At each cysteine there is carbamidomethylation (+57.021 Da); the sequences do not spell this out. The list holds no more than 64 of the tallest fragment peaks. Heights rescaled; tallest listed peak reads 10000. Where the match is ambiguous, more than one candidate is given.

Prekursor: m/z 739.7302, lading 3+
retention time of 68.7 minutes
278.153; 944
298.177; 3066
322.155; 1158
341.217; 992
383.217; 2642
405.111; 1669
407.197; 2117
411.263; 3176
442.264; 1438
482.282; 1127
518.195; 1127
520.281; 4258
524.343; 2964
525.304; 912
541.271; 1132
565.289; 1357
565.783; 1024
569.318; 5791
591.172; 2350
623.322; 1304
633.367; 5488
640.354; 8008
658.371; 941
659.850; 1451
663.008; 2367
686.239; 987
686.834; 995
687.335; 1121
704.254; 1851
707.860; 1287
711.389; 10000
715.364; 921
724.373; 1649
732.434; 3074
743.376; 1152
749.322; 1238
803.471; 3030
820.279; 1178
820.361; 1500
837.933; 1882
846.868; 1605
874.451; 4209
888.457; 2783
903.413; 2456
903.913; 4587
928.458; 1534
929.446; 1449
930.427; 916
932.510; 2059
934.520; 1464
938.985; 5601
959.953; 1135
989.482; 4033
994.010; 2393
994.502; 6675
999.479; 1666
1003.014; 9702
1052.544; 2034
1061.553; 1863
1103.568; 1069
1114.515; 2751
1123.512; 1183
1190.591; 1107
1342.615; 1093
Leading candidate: LVQTTNIEKEEEAVIIEMK, probability 99%
Matched intensity: 42% | Backbone bonds with an ion: 16 of 18 | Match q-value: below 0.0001 | Residues the ladder does not order: N6-I7, M18-K19
Assignments:
278.153; 944 y2
298.177; 3066 n/a
322.155; 1158 n/a
341.217; 992 b3
383.217; 2642 n/a
405.111; 1669 n/a
407.197; 2117 y3
411.263; 3176 n/a
442.264; 1438 b4
482.282; 1127 n/a
518.195; 1127 n/a
520.281; 4258 y4
524.343; 2964 n/a
525.304; 912 b5-H2O
541.271; 1132 n/a
565.289; 1357 n/a
565.783; 1024 n/a
569.318; 5791 n/a
591.172; 2350 n/a
623.322; 1304 n/a
633.367; 5488 y5
640.354; 8008 n/a
658.371; 941 n/a
659.850; 1451 y11 2+
663.008; 2367 n/a
686.239; 987 n/a
686.834; 995 n/a
687.335; 1121 n/a
704.254; 1851 n/a
707.860; 1287 b12 2+
711.389; 10000 n/a
715.364; 921 y12-H2O 2+
724.373; 1649 y12 2+
732.434; 3074 y6
743.376; 1152 b13 2+
749.322; 1238 n/a
803.471; 3030 y7
820.279; 1178 n/a
820.361; 1500 n/a
837.933; 1882 y14 2+
846.868; 1605 n/a
874.451; 4209 n/a
888.457; 2783 y15 2+
903.413; 2456 n/a
903.913; 4587 n/a
928.458; 1534 n/a
929.446; 1449 n/a
930.427; 916 n/a
932.510; 2059 y8
934.520; 1464 n/a
938.985; 5601 y16 2+
959.953; 1135 n/a
989.482; 4033 n/a
994.010; 2393 y17-H2O 2+
994.502; 6675 y17-NH3 2+
999.479; 1666 n/a
1003.014; 9702 y17 2+
1052.544; 2034 y18 2+
1061.553; 1863 y9
1103.568; 1069 n/a
1114.515; 2751 n/a
1123.512; 1183 n/a
1190.591; 1107 y10
1342.615; 1093 n/a

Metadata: Sample origin: Adineta vaga. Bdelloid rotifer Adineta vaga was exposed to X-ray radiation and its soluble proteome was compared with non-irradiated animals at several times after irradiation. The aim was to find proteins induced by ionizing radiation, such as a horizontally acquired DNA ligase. Experimental condition: material: whole animal soluble protein extract. Proteolysis: trypsin. The instrument in this experiment was timsTOF Pro.